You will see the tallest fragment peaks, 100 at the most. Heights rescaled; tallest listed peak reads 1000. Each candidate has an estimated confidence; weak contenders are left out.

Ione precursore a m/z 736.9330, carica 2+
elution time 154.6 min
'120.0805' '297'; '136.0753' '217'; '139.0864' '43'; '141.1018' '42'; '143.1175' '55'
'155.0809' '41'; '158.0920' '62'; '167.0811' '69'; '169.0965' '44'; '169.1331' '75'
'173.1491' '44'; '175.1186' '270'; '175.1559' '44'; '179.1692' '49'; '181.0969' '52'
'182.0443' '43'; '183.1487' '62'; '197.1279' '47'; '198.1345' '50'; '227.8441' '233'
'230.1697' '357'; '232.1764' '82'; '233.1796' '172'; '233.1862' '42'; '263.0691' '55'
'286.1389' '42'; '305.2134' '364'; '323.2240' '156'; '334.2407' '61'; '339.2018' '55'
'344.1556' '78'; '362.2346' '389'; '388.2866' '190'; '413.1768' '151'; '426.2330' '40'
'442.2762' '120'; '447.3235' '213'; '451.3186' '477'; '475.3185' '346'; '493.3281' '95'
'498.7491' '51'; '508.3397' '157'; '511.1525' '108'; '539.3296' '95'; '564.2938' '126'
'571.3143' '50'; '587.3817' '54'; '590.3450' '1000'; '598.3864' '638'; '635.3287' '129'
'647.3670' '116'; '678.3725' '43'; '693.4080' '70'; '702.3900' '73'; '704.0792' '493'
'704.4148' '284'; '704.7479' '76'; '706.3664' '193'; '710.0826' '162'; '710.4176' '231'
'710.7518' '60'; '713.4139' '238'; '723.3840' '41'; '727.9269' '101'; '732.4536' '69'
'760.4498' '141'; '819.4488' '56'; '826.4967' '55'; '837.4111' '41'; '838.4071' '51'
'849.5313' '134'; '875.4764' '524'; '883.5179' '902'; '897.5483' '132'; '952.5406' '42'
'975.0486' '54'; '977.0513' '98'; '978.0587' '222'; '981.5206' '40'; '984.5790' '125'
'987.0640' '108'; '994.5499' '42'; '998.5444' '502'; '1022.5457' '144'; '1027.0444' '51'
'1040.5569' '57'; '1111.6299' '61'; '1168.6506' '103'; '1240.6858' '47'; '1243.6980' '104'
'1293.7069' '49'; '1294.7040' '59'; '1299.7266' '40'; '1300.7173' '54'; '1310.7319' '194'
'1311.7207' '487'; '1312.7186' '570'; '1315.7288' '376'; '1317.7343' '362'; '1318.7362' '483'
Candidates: {"[TMTpro]-GIN[Deamidated]GIDFK[TMTpro]": "99%"}
Modified residues: a TMTpro tag on the N-terminus, deamidation on N3 and a TMTpro tag on K8; Formula: C55[13C]14H111N11[15N]4O19; Theoretical neutral mass: 1471.8532 Da; Precursor error: -1.2 ppm; Bonds covered: 7 of 7; Source protein: Ceramide transfer protein (CERT1, Q9Y5P4); Location: 235-242; Observed mass: 1471.851 Da; Order not shown by the fragments: none
Fragment ions:
mz,ion
451.3186,y1
598.3864,y2
713.4139,y3
826.4967,y4
883.5179,y5
998.5444,y6
1111.6299,y7
362.2346,b1
475.3185,b2
590.3450,b3
647.3670,b4
760.4498,b5
875.4764,b6
1022.5457,b7
981.5206,y6-NH3
334.2407,a1
447.3235,a2
732.4536,a5
994.5499,a7
727.9269,parent-H2O 2+
286.1389,IN[Deamidated]G internal
120.0805,immonium F
305.2134,cleaved tag

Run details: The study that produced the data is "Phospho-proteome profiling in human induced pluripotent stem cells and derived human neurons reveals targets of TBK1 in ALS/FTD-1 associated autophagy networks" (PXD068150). The sample under study is from Homo sapiens. The sample: method: TMTpro 18-plex, Orbitrap HCD MS2. Digest: trypsin. Fragment ions were generated by HCD.